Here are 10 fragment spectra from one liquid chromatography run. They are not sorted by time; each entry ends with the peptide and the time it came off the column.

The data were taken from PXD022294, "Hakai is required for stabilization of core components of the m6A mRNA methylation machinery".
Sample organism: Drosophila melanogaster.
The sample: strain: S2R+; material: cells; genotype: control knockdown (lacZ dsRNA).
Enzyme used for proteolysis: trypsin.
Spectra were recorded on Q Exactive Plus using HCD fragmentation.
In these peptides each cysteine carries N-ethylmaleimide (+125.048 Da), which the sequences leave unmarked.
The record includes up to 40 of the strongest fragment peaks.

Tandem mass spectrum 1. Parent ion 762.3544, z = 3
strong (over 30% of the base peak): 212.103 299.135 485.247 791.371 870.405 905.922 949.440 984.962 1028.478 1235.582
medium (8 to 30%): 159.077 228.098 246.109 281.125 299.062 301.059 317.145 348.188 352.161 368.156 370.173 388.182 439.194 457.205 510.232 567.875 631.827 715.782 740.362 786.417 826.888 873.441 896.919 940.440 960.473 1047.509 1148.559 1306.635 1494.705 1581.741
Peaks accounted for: 348.188 y4 | 485.247 y5 | 786.417 y8 | 873.441 y9 | 960.473 y10 | 1047.509 y11 | 1148.559 y12 | 1235.582 y13 | 1306.635 y14 | 1494.705 y16 | 1581.741 y17 | 791.371 y17(2+) | 826.888 y18(2+) | 870.405 y19(2+) | 905.922 y20(2+) | 949.440 y21(2+) | 984.962 y22(2+) | 1028.478 y23(2+) | 159.077 b2 | 317.145 b4 | 388.182 b5 | 896.919 y20-18(2+) | 940.440 y21-18(2+) | 212.103 b3-18 | 299.135 b4-18 | 370.173 b5-18 | 457.205 b6-18 | 228.098 internal-SAS-18 | 246.109 internal-SAS
Potential peptides:
- ASASASASASSTASTSSSSTLHSGGK	confident
Elution time: 41.4 minutes

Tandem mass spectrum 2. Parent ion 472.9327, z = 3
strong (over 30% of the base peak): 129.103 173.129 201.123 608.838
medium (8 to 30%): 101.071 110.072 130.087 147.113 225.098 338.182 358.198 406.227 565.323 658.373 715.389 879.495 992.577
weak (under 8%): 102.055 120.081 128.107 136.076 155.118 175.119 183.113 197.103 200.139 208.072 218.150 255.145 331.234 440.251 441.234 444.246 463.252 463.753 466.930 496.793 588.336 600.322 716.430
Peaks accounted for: 147.113 y1 | 218.150 y2 | 331.234 y3 | 588.336 y5 | 716.430 y6 | 879.495 y7 | 440.251 y7(2+) | 992.577 y8 | 496.793 y8(2+) | 565.323 y9(2+) | 608.838 y10(2+) | 658.373 y11(2+) | 201.123 b2 | 600.322 b10(2+) | 129.103 y1-18 | 130.087 y1-17 | 200.139 y2-18 | 183.113 b2-18 | 406.227 b7-18(2+) | 173.129 a2 | 466.930 precursor-18(3+) | 197.103 internal-SH-28 | 225.098 internal-SH | 338.182 internal-SHL | 101.071 imm. Q | 102.055 imm. E | 110.072 imm. H | 136.076 imm. Y
Potential peptides:
- TVSHLYKEQLAK	confident
Elution time: 51.1 minutes

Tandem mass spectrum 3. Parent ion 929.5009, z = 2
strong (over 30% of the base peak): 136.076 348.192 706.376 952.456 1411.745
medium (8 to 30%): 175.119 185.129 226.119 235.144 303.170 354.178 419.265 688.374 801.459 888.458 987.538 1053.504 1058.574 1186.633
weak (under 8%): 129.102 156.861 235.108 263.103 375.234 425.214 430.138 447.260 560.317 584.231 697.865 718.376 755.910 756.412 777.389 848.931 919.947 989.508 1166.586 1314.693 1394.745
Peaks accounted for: 175.119 y1 | 375.234 y3 | 560.317 y5 | 688.374 y6 | 801.459 y7 | 987.538 y8 | 1058.574 y9 | 1186.633 y10 | 1314.693 y11 | 1411.745 y12 | 706.376 y12(2+) | 755.910 y13(2+) | 185.129 b2 | 348.192 b3 | 447.260 b4 | 697.865 y12-17(2+) | 419.265 a4 | 226.119 internal-PQ | 235.108 internal-AY | 354.178 internal-PQQ | 425.214 internal-PQQA | 136.076 imm. Y | 756.412 y13(2+) 13C
Potential peptides:
- LAYVPQQAWIQNATVR	confident
Elution time: 163.2 minutes

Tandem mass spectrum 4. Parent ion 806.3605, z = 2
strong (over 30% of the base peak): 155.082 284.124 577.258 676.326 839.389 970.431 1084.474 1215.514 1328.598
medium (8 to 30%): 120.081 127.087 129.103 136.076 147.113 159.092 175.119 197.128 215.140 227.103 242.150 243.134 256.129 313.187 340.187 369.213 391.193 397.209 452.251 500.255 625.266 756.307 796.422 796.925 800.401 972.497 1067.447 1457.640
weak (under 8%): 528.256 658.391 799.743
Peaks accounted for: 175.119 y1 | 391.193 y3 | 577.258 y5 | 676.326 y6 | 839.389 y7 | 970.431 y8 | 1084.474 y9 | 1215.514 y10 | 1328.598 y11 | 1457.640 y12 | 155.082 b2 | 284.124 b3 | 397.209 b4 | 1067.447 y9-17 | 625.266 b6-17 | 756.307 b7-17 | 127.087 a2 | 256.129 a3 | 369.213 a4 | 215.140 internal-EL-28 | 227.103 internal-PE | 243.134 internal-EL | 340.187 internal-PEL | 136.076 imm. Y
Potential peptides:
- GPELMNMYVGESER	confident
Elution time: 135.4 minutes

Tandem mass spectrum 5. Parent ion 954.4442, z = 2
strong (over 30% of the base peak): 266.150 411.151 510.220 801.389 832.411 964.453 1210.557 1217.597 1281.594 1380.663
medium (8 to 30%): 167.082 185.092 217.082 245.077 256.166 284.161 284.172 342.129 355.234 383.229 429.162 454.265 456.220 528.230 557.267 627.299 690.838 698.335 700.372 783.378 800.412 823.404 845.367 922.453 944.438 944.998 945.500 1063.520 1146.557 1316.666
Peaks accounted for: 284.172 y2 | 456.220 y4 | 557.267 y5 | 801.389 y7 | 964.453 y8 | 1063.520 y9 | 1210.557 y10 | 1281.594 y11 | 1380.663 y12 | 690.838 y12(2+) | 832.411 y15(2+) | 245.077 b2 | 342.129 b3 | 429.162 b4 | 528.230 b5 | 627.299 b6 | 698.335 b7 | 845.367 b8 | 944.438 b9 | 783.378 y7-18 | 1146.557 y10-64 | 1217.597 y11-64 | 1316.666 y12-64 | 800.412 y15-64(2+) | 823.404 y15-18(2+) | 411.151 b4-18 | 510.220 b5-18 | 217.082 a2 | 922.453 precursor-64(2+) | 167.082 internal-PS-18 | 185.092 internal-PS | 266.150 internal-PSV-18 | 284.161 internal-PSV | 383.229 internal-PSVV | 454.265 internal-PSVVA
Potential peptides:
- DEPSVVAM(+15.99)VYPFTGDHK	confident
Elution time: 147.4 minutes

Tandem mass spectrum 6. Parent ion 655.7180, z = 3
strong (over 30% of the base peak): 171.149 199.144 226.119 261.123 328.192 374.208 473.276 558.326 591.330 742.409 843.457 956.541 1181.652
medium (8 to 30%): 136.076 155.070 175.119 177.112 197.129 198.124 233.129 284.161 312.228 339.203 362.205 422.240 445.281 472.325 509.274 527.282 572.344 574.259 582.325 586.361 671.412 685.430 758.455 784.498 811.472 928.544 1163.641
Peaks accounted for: 362.205 y3 | 558.326 y5 | 328.192 y6(2+) | 742.409 y7 | 843.457 y8 | 956.541 y9 | 1181.652 y11 | 591.330 y11(2+) | 199.144 b2 | 312.228 b3 | 572.344 b5 | 685.430 b6 | 784.498 b7 | 1163.641 y11-18 | 582.325 y11-18(2+) | 171.149 a2 | 197.129 internal-VP | 198.124 internal-PQ-28 | 226.119 internal-PQ | 233.129 internal-PY-28 | 261.123 internal-PY | 339.203 internal-PQL | 374.208 internal-LPY | 473.276 internal-VLPY | 509.274 internal-PPVNT | 527.282 internal-PQLTS | 136.076 imm. Y
Potential peptides:
- VVLPYLVPQLTSPPVNTK	confident
Elution time: 205.3 minutes

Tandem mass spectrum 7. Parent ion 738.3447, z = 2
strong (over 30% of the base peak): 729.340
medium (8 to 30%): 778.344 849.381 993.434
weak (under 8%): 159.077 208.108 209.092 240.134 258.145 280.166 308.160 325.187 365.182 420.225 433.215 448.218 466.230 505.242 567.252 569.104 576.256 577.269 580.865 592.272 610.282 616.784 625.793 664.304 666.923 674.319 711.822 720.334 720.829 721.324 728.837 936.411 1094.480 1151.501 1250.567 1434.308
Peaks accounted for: 433.215 y5 | 577.269 y7 | 664.304 y8 | 721.324 y9 | 778.344 y10 | 849.381 y11 | 936.411 y12 | 993.434 y13 | 1094.480 y14 | 1151.501 y15 | 576.256 y15(2+) | 1250.567 y16 | 625.793 y16(2+) | 674.319 y17(2+) | 325.187 b3 | 567.252 y15-18(2+) | 616.784 y16-18(2+) | 208.108 b2-18 | 209.092 b2-17 | 308.160 b3-17 | 365.182 b4-17 | 466.230 b5-17 | 610.282 b7-17 | 729.340 precursor-18(2+) | 159.077 internal-GT | 240.134 internal-VGT-18 | 258.145 internal-VGT
Potential peptides:
- QPVGTGSAGGSGSGGSGR	confident
Elution time: 19.5 minutes

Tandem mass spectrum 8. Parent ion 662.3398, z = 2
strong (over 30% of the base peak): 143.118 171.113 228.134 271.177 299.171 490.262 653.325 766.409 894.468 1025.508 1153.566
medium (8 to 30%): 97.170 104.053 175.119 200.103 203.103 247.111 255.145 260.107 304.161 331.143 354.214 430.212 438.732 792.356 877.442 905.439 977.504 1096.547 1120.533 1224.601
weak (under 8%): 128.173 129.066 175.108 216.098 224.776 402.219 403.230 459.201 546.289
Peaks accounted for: 175.119 y1 | 304.161 y2 | 403.230 y3 | 490.262 y4 | 653.325 y5 | 766.409 y6 | 894.468 y7 | 1025.508 y8 | 1096.547 y9 | 1153.566 y10 | 1224.601 y11 | 171.113 b2 | 228.134 b3 | 299.171 b4 | 430.212 b5 | 877.442 y7-17 | 438.732 y7-18(2+) | 143.118 a2 | 271.177 a4 | 402.219 a5 | 129.066 internal-AG | 200.103 internal-AGA | 260.107 internal-MQ | 331.143 internal-AMQ | 104.053 imm. M
Potential peptides:
- VAGAMQLYSVER	confident
Elution time: 112.8 minutes

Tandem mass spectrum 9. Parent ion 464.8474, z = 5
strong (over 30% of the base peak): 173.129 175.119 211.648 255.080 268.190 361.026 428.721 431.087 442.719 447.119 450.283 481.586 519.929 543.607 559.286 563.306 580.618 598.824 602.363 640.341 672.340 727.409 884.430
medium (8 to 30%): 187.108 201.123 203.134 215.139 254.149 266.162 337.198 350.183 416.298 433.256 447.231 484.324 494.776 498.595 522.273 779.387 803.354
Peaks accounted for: 494.776 y8(2+) | 563.306 y9(2+) | 598.824 y10(2+) | 672.340 y11(2+) | 481.586 y12(3+) | 779.387 y13(2+) | 519.929 y13(3+) | 543.607 y14(3+) | 266.162 b2 | 337.198 b3 | 450.283 b4 | 640.341 y11-64(2+) | 433.256 b4-17
Potential peptides:
- KHALLEADVM(+15.99)AHQDRIESIK	confident
Elution time: 87.8 minutes

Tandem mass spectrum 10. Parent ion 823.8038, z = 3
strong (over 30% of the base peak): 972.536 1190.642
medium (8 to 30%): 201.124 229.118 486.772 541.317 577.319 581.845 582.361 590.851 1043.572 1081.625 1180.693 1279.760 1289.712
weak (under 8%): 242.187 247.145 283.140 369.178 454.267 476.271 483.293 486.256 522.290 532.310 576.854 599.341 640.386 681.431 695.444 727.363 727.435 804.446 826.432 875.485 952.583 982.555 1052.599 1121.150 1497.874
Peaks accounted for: 476.271 y4 | 577.319 y5 | 804.446 y7 | 875.485 y8 | 972.536 y9 | 486.772 y9(2+) | 1043.572 y10 | 522.290 y10(2+) | 1190.642 y11 | 1289.712 y12 | 1121.150 y22(2+) | 229.118 b2 | 486.256 b5 | 599.341 b6 | 727.435 b7 | 982.555 b10 | 1081.625 b11 | 541.317 b11(2+) | 1180.693 b12 | 590.851 b12(2+) | 1279.760 b13 | 640.386 b13(2+) | 1497.874 b15 | 369.178 b4-18 | 532.310 b11-18(2+) | 581.845 b12-18(2+) | 201.124 a2 | 242.187 internal-LK | 247.145 internal-VF | 283.140 internal-PAN | 454.267 internal-PGTVV
Potential peptides:
- VETGVLKPGTVVVFAPANITTEVK	confident
Elution time: 182.8 minutes